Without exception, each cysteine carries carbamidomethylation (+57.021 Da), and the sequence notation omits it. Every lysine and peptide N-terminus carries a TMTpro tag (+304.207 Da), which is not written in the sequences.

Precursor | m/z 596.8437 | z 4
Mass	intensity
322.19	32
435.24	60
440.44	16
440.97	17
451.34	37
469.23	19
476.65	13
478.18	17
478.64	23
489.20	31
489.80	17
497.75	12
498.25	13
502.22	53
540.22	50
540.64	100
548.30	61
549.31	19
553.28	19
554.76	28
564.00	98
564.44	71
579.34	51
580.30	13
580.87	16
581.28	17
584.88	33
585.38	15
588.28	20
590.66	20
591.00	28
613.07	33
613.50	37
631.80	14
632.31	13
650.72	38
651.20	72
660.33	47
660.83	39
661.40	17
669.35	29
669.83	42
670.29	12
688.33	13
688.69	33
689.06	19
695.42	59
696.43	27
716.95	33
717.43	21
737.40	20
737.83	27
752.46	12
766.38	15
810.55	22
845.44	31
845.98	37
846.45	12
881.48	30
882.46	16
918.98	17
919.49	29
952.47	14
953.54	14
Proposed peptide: HRPIGIGVQGLADAFILM[+15.9949]R - high, 99%
Elemental formula: C101[13C]7H179N29[15N]2O27S
Theoretical neutral mass: 2383.3483 Da
Intensity explained: 35%
Bonds covered: 8 of 18
Source protein: Ribonucleoside-diphosphate reductase large subunit (RRM1, P23921)
Protein's organism: Homo sapiens
Measured neutral mass: 2383.346 Da
Order taken from the database: H1-I6, G7-G10, A14-F15, M18-R19
Fragment assignments:
b13+++: 540.64
y4: 548.30
y3: 435.24
y5 or b3: 695.42
b12+++: 502.22
b10++: 660.33
b11++: 716.95
b17+++: 688.69
y2: 322.19
y16++ or b14++: 845.44
y7: 881.48
b15++: 919.49
y4 isotope: 549.31
b6++: 489.80
y7 isotope: 882.46
y6: 766.38
y8: 952.47
b12++: 752.46

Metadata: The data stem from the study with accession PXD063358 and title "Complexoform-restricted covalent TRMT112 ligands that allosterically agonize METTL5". Species sampled: Homo sapiens. For digestion, trypsin was used. Fragmentation method: CID. The fragment scans are low resolution (about ±0.5 m/z).